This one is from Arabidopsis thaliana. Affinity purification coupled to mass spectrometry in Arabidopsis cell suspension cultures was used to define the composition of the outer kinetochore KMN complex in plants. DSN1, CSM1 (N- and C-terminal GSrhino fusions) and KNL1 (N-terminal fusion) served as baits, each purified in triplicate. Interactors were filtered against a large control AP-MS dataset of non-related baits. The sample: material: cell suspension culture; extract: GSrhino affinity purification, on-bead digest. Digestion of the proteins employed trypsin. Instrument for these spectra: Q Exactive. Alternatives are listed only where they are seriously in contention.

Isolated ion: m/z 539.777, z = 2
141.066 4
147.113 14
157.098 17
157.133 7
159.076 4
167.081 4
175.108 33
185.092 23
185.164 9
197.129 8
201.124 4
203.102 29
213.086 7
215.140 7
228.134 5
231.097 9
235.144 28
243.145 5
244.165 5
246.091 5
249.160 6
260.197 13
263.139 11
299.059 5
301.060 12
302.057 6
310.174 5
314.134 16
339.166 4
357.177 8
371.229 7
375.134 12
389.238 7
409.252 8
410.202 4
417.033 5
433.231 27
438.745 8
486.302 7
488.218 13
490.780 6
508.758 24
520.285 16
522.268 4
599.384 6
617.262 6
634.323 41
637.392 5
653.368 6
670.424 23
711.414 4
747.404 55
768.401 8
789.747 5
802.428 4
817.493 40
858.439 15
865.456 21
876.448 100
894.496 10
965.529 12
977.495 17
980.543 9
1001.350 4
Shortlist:
  TTEINMEIK	high, 99%
Modified residues: none; Chemical formula: C45H79N11O17S; Theoretical neutral mass: 1077.5376 Da; Intensity explained: 53%; Backbone bonds with an ion: 8 of 8; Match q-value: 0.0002
Fragment matches: 147.11 is y1, 175.11 is a2, 185.09 is b2-H2O, 203.10 is b2, 213.09 is internal-TE-H2O, 228.13 is internal-IN, 231.10 is internal-TE, 246.09 is internal-NM, 260.20 is y2, 314.13 is b3-H2O, 339.17 is internal-EIN-H2O, 357.18 is internal-EIN, 371.23 is y3-H2O, 375.13 is internal-NME, 389.24 is y3, 488.22 is internal-EINM, 520.29 is y4, 634.32 is y5, 747.40 is y6, 858.44 is y7-H2O, 876.45 is y7, 977.50 is y8
Further peaks fit a co-eluting peptide: VYFALNKPK [z=2] - 244.17 is y2, 263.14 is b2, 486.30 is y4, 599.38 is y5, 670.42 is y6, 817.49 is y7